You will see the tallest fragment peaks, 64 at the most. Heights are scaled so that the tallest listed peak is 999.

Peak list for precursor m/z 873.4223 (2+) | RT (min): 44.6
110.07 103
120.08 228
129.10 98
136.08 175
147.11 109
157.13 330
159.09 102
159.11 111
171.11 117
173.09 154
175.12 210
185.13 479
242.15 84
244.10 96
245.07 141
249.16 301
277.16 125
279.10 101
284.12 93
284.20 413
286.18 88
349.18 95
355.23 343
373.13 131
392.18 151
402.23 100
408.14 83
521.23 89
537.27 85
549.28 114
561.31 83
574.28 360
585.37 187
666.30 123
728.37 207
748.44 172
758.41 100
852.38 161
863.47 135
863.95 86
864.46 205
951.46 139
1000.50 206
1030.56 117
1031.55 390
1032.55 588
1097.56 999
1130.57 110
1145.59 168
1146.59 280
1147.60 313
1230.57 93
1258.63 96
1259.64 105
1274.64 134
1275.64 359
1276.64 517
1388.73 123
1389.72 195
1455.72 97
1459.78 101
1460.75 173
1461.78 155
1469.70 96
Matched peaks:
129.10 → y1-H2O+
136.08 → Y immonium
147.11 → y1+
159.09 → W immonium
249.16 → a2+
277.16 → b2+
373.13 → internal DEQ
392.18 → b3+
408.14 → internal YDE
521.23 → b4+
537.27 → internal PPNVE
549.28 → y9++
561.31 → y4+
1000.50 → y8+
1097.56 → y9+
1469.70 → y12+
Best hit: IYDEQPPNVEEWVK
Posterior probability: 0.99
PTMs: none | Calculated monoisotopic mass: 1744.8308 Da | Precursor error: -0.4 ppm | Bonds covered: 7 of 13 | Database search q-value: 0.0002 | Source protein: Occludin (OCLN, A2VE81) | Residues: 286-299 | Species: Bos taurus | Order taken from the database: I1-Y2, P7-E10, E11-V13

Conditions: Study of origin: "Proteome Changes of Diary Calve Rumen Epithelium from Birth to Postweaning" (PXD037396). Organism: Bos taurus. Sample conditions: strain: Holstein; material: rumen epithelium. Proteins were subjected to digestion with trypsin. MS instrument: Q Exactive HF | fragmentation: HCD.